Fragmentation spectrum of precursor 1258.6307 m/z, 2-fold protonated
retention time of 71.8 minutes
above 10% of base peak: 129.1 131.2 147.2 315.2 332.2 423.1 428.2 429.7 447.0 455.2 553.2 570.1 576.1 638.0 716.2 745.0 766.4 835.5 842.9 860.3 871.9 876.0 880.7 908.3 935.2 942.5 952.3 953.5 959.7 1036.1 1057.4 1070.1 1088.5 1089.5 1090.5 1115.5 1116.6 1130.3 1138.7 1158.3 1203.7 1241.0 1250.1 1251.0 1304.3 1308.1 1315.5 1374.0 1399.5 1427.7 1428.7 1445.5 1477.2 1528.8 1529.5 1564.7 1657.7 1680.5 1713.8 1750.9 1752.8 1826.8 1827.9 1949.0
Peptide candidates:
* LQGRDPVWYQALTQGLNEDQGK	0.99
Formula: C110H170N32O36
Intensity explained: 46%
Bonds covered: 14 of 21
Precursor neutral mass: 2515.247 Da
Residues the ladder does not order: L1-R4, P6-V7, Q10-L12, Q20-G21
Ion assignments:
y1-H2O 129.1
y1 147.2
y3 332.2
y4 447.0
b4 455.2
b5-NH3 553.2
b5 570.1
y5 576.1
b7 766.4
y8 860.3
y15 2+ 876.0
b8-NH3 935.2
b8 952.3
y10 1089.5
y10 isotope 1090.5
b9 1115.5
b9 isotope 1116.6
b12 1427.7
b12 isotope 1428.7
b13 1528.8
y14 1564.7
b15 1713.8
y15 1750.9
b16 1826.8
b16 isotope 1827.9

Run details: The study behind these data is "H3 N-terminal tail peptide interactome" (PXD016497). Species: Xenopus laevis. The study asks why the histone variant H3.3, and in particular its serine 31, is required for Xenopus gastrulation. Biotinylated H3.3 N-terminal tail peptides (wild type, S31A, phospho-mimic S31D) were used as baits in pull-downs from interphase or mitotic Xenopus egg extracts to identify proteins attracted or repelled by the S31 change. The protease used was trypsin. Acquired on Orbitrap Fusion with HCD. Low-resolution MS/MS; allow 0.5 m/z on fragment masses.